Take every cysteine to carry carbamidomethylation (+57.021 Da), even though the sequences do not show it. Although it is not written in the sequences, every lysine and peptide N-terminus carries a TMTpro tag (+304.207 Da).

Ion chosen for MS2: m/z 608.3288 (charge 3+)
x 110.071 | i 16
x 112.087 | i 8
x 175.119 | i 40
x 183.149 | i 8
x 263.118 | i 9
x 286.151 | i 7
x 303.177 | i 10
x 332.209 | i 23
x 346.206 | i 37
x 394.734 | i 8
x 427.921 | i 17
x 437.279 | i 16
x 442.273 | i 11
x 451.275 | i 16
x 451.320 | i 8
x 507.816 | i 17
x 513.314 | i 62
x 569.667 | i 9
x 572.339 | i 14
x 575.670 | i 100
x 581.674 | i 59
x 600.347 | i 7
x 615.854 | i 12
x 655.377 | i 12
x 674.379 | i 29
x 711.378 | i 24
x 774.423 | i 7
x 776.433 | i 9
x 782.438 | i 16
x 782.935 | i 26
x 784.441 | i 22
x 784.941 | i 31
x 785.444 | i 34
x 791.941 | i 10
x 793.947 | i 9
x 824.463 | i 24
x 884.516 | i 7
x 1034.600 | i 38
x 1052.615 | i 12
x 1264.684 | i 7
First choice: RTEPILES(+79.97)PLQR
Confidence in the match: 99%
Other candidates: none
Modifications: phosphorylation on S8 | Chemical formula: C70[13C]7H133N20[15N]2O26P | Monoisotopic mass: 1821.9675 Da | Precursor mass error: -1.6 ppm | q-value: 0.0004 | Neutral mass: 1821.965 Da
Peaks accounted for:
precursor-98^3 575.670
y4 513.314
y1 175.119
y9-98 1034.600
b3^2 346.206
b3-17 674.379
y6-98 711.378
y7-98 824.463
b6^2 507.816
b5^2 451.275
b7^2 572.339
b9-98^2 655.377
b5-18^2 442.273
y2 303.177
immonium R-17 112.087
b4^2 394.734
b5-17 884.516
y2-17 286.151
y11-98 1264.684

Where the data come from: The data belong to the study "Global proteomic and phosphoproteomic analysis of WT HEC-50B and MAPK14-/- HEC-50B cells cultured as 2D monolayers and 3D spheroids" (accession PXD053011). The sample was taken from Homo sapiens. Sample conditions: strain: HEC-50B; material: cells; time: 12 days culture; extract: phosphopeptides (Fe-NTA enrichment); mixed conditions: wild type and MAPK14 knockout, 2D monolayer and 3D spheroid; fraction: 2. Digestion: trypsin. Peptides were fragmented with HCD and the spectra were recorded on Orbitrap Exploris 480.